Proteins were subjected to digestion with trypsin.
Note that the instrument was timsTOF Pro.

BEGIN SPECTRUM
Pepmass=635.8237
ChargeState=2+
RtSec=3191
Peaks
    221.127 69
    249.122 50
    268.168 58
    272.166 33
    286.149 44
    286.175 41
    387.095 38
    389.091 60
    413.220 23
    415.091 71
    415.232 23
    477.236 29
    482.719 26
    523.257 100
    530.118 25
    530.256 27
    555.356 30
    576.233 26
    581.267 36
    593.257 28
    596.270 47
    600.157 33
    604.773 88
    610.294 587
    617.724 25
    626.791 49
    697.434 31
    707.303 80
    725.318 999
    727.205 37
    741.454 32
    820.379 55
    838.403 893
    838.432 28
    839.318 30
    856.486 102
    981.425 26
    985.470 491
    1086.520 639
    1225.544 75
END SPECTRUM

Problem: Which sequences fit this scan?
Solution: AITFLDSGYQR
Conf.: 0.99

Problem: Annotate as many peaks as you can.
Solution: 523.257 -> y(4), 610.294 -> y(5), 725.318 -> y(6), 838.403 -> y(7), 985.470 -> y(8), 1086.520 -> y(9), 286.175 -> b(3), 286.149 -> y(2)-NH3, 707.303 -> y(6)-H2O, 268.168 -> b(3)-H2O, 415.232 -> b(4)-H2O, 221.127 -> TF-CO internal, 249.122 -> TF internal, 477.236 -> TFLD internal

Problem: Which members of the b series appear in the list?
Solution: b3.